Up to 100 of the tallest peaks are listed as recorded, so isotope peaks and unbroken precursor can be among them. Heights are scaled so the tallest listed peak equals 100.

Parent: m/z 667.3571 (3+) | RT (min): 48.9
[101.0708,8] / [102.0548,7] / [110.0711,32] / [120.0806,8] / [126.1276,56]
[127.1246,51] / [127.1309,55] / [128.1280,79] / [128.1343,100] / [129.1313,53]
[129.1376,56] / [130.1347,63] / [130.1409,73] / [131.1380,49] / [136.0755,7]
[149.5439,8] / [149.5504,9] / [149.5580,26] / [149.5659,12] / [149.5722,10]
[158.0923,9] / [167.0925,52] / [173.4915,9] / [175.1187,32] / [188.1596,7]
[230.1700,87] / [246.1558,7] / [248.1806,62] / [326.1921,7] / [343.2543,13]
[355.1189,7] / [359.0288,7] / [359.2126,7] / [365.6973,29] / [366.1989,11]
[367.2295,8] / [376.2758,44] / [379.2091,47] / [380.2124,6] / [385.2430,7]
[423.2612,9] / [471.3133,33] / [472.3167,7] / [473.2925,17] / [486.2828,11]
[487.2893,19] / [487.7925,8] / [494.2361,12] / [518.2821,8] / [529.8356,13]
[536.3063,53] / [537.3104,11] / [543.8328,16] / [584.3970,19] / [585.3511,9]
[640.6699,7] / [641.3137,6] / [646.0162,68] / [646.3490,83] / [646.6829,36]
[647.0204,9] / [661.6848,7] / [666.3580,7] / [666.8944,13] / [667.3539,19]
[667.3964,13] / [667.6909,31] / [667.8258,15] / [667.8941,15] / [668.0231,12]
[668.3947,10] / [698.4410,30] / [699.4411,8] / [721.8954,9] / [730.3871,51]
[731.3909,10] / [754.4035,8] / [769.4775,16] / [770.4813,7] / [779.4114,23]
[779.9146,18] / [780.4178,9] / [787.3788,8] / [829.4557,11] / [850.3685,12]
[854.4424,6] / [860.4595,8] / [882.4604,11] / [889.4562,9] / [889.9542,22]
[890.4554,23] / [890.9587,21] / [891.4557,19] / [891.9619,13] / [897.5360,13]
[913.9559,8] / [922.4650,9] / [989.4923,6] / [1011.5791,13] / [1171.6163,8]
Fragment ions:
- y1 +K[TMT6plex], 376.28
- y2 +C[Carbamidomethyl], 536.31
- y3 +H[Carbamidomethyl], 730.39
- y3(2+), 365.70
- y4 +V, 829.46
- y5 +C[Carbamidomethyl], 989.49
- b1 +[TMT6plex]-L, 343.25
- b2 +Q, 471.31
- b3 +I, 584.40
- b4 +N, 698.44
- b5 +A, 769.48
- b6 +Q, 897.54
- b7 +N, 1011.58
- b8 +C[Carbamidomethyl], 1171.62
- p-NH3(3+), 661.68
- p(3+), 667.35
- imm. Q, 101.07
- imm. H, 110.07
- cleaved tag, 230.17
- tag reporter, 126.13
- tag reporter, 127.12
- tag reporter, 127.13
- tag reporter, 128.13
- tag reporter, 128.13
- tag reporter, 129.13
- tag reporter, 129.14
- tag reporter, 130.13
- tag reporter, 130.14
- tag reporter, 131.14
- y3(2+) 13C, 366.20
- b2 13C, 472.32
- y2 13C, 537.31
- p(3+) 13C, 667.69
- p(3+) 13C2, 668.02
- b4 13C, 699.44
- y3 13C, 731.39
- b5 13C, 770.48
Candidate: [TMT6plex]-LQINAQNC[Carbamidomethyl]VH[Carbamidomethyl]C[Carbamidomethyl]K[TMT6plex]
Posterior probability: 0.90
Formula: C78[13C]8H144N24[15N]2O24S2 | Calculated mass: 1999.0497 Da | Mass error: -0.1 ppm | Share of listed intensity explained: 55% | Bond coverage: 11 of 11 | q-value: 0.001 | Measured neutral mass: 1999.049 Da | Order taken from the database: none

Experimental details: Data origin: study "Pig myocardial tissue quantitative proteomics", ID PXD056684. The origin of the sample is Sus scrofa domesticus. The peptides come from proteins digested with trypsin. MS/MS on Orbitrap Fusion, fragmentation by HCD.